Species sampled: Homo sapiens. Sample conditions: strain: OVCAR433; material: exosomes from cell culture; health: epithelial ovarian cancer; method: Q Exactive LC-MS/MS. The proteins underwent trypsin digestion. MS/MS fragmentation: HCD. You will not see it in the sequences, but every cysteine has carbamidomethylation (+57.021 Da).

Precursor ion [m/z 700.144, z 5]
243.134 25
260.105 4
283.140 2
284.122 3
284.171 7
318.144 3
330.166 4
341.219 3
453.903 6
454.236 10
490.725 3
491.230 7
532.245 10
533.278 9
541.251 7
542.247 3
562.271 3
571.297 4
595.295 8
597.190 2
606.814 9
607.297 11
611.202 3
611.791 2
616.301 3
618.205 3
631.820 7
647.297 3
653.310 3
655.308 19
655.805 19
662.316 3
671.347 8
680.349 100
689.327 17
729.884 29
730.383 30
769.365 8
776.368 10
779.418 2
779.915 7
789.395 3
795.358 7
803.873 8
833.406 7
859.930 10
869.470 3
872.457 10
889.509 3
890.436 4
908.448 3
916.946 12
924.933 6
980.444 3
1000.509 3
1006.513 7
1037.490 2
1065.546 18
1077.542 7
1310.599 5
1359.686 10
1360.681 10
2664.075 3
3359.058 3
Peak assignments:
* 243.134 = b2
* 260.105 = internal CV
* 283.140 = internal PGQ
* 284.171 = y2
* 330.166 = internal TLD
* 453.903 = y12 3+
* 454.236 = y12 3+ 13C
* 562.271 = internal PGQAHA
* 571.297 = y4
* 611.791 = b12 2+
* 631.820 = y11 2+
* 653.310 = b13-H2O 2+
* 662.316 = b13 2+
* 671.347 = y12-H2O 2+
* 680.349 = y12 2+
* 729.884 = y13 2+
* 730.383 = y13 2+ 13C
* 776.368 = b15 2+
* 779.418 = y14 2+
* 869.470 = y7
* 908.448 = b9
* 916.946 = y16 2+
* 1006.513 = y8
* 1037.490 = b10
* 1359.686 = y12
* 1360.681 = y12 13C
Possible sequences:
#1 IEPSSSHVAEGQTLDLN(deam)CVVPGQAHAQVTWHK: 0.98
Mods: deamidation on N17; Calculated mass: 3495.6841 Da; Share of listed intensity explained: 54%; Bond coverage: 15 of 31; Protein match: Basement membrane-specific heparan sulfate proteoglycan core protein (HSPG2, P98160); Residues: 2156-2187; Precursor neutral mass: 3495.684 Da